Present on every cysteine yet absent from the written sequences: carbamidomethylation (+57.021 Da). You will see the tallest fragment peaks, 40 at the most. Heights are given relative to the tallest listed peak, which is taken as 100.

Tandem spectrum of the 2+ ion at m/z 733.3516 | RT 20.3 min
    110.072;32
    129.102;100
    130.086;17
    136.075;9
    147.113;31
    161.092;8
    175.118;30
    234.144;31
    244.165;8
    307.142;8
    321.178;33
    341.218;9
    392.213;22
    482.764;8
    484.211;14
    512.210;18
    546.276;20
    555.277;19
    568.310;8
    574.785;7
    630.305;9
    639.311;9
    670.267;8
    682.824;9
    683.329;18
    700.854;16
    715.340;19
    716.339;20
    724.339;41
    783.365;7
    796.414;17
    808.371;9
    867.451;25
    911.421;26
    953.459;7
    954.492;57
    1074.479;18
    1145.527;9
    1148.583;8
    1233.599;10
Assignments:
  147.113 y1
  234.144 y2
  321.178 y3
  392.213 y4
  555.277 y5
  683.329 y6
  796.414 y7
  867.451 y8
  954.492 y9
  546.276 y10 2+
  1148.583 y11
  574.785 y11 2+
  639.311 y12 2+
  682.824 y13 2+
  512.210 b5
  670.267 b7
  783.365 b8
  911.421 b9
  1074.479 b10
  1145.527 b11
  129.102 y1-H2O
  130.086 y1-NH3
  630.305 y12-H2O 2+
  161.092 a2
  484.211 a5
  724.339 parent-H2O 2+
  110.072 immonium H
  136.075 immonium Y
Assignment: TSEGHSALQYASSK (confidence 0.99)
Mods: none | Elemental formula: C61H96N18O24 | Theoretical neutral mass: 1464.6845 Da | Precursor mass error: +2.8 ppm | Cleavages seen: 13 of 13 | Precursor neutral mass: 1464.689 Da

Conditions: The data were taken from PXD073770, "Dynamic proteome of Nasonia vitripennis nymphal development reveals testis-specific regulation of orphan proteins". Taxon: Nasonia vitripennis. The proteins were cleaved with trypsin. Instrument used: Q Exactive HF.